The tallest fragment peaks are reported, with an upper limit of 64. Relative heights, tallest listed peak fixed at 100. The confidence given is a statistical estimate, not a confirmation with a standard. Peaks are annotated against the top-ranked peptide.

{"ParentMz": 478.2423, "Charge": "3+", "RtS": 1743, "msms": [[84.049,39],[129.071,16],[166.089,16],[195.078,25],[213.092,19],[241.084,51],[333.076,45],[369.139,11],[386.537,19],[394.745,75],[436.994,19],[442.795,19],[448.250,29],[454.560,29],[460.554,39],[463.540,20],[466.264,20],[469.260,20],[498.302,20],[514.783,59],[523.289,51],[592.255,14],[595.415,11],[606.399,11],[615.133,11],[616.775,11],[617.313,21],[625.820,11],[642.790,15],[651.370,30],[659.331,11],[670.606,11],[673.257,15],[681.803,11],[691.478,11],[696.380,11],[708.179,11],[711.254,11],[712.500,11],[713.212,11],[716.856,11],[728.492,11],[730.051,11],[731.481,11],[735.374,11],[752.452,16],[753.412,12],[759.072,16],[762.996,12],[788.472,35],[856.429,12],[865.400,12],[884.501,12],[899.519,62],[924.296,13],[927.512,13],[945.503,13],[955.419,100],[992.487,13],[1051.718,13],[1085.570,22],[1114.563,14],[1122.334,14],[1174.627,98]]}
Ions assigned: {"1174.627": "y9", "394.745": "y6++", "899.519": "y7-H2O", "514.783": "y8-NH3++", "241.084": "b2-H2O", "523.289": "y8++", "788.472": "y6", "166.089": "y1", "716.856": "precursor++"}
Hits:
1) EEEQEPLRKQF (prob. 0.90)
Modifications: none | Calculated monoisotopic mass: 1431.6994 Da | Precursor mass error: +3.9 ppm | Intensity explained: 32% | Backbone bonds with an ion: 4 of 10 | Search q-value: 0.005 | Observed mass: 1431.705 Da

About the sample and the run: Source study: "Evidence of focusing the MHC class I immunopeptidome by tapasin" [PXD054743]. The sample under study is from Homo sapiens. Non-denaturing cell lysis, MHC class I immunoaffinity purification with pan-HLA class I antibody W6/32, acid elution of peptides, fractionation into 9 peptide pools per line; DDA on a SCIEX TripleTOF 5600+. The sample: strain: LCL 721.220; material: B-lymphoblast cell line; genotype: HLA-B*44:05 with tapasin; extract: MHC class I immunoaffinity purified peptides, acid eluted; fraction: 1. A protease was not used on the sample before the peptides were measured. Instrument: TripleTOF 5600.